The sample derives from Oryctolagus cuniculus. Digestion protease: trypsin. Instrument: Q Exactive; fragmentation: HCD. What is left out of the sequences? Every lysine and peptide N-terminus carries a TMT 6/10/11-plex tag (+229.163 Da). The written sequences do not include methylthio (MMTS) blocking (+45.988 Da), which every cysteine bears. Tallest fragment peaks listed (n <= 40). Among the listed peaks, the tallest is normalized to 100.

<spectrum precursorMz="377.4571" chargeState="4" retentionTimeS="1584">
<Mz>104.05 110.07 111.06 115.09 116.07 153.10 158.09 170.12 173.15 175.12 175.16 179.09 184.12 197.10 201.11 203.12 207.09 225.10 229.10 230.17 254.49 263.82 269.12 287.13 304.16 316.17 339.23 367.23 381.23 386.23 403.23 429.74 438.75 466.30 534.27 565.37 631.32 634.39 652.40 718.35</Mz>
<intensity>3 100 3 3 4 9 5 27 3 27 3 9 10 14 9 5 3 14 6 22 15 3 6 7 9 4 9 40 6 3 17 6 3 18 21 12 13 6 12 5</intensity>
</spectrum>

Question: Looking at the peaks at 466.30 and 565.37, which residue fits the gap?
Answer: They sit 99.07 apart, and that matches valine (V) (residue mass 99.07).

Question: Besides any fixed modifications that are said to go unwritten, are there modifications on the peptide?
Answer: Negative.

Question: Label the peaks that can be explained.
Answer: 175.12 -> y1, 304.16 -> y2, 403.23 -> y3, 534.27 -> y4, 631.32 -> y5, 316.17 -> y5^2+, 718.35 -> y6, 367.23 -> b1, 184.12 -> b1^2+, 466.30 -> b2, 565.37 -> b3, 652.40 -> b4, 263.82 -> b5^3+, 438.75 -> b6^2+, 158.09 -> y1-17, 287.13 -> y2-17, 634.39 -> b4-18, 386.23 -> b5-18^2+, 429.74 -> b6-18^2+, 339.23 -> a1, 197.10 -> internal SH-28, 201.11 -> internal PM-28, 207.09 -> internal SH-18, 225.10 -> internal SH, 229.10 -> internal PM, 104.05 -> imm(M), 110.07 -> imm(H), 230.17 -> cleaved tag

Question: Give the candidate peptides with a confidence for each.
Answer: HVVSHSPMVER, probability 0.99

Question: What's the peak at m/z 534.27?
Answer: m/z 534.27 = y4; the last 4 residues (MVER), charge 1+.

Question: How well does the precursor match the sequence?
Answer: The computed m/z is 377.4567; the error is therefore +1.1 ppm.

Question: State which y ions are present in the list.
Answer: y1, y2, y3, y4, y5 and y6.